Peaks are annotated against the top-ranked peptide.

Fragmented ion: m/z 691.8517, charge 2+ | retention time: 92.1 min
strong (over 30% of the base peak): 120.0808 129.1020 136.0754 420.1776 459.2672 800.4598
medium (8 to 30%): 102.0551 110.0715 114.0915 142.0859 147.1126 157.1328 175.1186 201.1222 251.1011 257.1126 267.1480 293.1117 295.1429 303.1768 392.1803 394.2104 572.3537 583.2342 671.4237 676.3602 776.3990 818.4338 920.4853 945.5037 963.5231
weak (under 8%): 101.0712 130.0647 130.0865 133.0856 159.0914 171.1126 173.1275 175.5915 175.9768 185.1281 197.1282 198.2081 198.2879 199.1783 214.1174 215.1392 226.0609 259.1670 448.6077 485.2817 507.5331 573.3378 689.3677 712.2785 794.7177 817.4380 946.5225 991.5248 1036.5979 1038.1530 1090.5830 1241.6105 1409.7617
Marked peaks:
- 175.12: y1
- 303.18: y2
- 459.27: y4
- 572.35: y5
- 671.42: y6
- 800.46: y7
- 963.52: y8
- 1241.61: y10
- 142.09: b1
- 257.11: b2
- 420.18: b3
- 583.23: b4
- 712.28: b5
- 945.50: y8-H2O
- 114.09: a1
- 392.18: a3
- 171.11: internal-LG
- 293.11: internal-YE
- 101.07: immonium Q
- 102.06: immonium E
- 136.08: immonium Y
Candidates, best first:
- [+42.0106]-VDYYEVLGVQR | 99%
Modified residues: acetylation on the N-terminus | Elemental formula: C63H95N15O20 | Monoisotopic mass: 1381.6878 Da | Protein match: DnaJ homolog subfamily B member 6 (DNAJB6, O75190) | Location: 2-12 | Taxon: Homo sapiens | Neutral mass: 1381.689 Da

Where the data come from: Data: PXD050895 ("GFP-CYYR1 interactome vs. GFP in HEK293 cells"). The sample comes from Homo sapiens. Experimental condition: strain: HEK293; material: cell lysate; extract: GFP-Trap affinity pull-down. The digest was prepared with trypsin. Which instrument and fragmentation? Q Exactive HF-X and HCD.